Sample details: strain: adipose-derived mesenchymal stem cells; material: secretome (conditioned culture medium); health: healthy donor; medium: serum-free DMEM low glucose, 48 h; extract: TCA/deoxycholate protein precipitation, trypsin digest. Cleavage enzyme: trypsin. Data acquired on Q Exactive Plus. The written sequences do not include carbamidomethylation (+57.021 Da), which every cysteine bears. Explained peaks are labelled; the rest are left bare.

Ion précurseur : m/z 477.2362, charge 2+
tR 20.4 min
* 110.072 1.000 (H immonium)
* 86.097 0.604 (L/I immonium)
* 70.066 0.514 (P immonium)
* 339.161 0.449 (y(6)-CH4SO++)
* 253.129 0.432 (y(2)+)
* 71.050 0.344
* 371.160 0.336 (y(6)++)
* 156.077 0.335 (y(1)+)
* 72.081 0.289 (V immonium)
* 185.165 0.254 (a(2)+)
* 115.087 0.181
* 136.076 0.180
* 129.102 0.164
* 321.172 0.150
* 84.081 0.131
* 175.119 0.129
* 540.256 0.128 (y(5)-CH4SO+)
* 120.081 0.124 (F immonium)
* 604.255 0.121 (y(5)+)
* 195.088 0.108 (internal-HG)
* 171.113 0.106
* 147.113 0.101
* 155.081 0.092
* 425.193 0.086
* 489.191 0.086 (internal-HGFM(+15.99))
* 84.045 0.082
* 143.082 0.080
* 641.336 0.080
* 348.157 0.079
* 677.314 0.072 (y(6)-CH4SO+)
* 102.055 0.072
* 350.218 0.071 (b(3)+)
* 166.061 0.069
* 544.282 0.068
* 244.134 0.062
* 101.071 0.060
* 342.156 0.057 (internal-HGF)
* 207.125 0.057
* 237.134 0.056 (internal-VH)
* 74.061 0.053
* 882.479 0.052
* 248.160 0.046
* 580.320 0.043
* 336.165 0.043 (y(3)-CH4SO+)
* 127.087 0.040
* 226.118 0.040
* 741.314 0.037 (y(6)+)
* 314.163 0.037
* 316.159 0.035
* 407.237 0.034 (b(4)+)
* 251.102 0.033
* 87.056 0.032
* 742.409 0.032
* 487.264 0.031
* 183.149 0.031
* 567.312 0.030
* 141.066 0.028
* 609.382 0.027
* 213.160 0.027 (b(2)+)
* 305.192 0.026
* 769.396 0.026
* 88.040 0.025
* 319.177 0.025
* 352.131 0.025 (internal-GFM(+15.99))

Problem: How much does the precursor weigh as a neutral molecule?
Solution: First m/z − 1.00728, then × 2: 952.458 Da.

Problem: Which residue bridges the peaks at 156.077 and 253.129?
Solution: Delta = 97.052; match: proline (P) (residue mass 97.053).

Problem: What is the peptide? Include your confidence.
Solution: LVHGFM(+15.99)PH (prob. 0.95)

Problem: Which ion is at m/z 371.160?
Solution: It is y(6)++ at m/z 371.160: the last 6 residues (HGFMPH), charge 2+.

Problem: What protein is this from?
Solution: Plasminogen activator inhibitor 1 (SERPINE1, A0A8C0SB04), residues 175 to 182.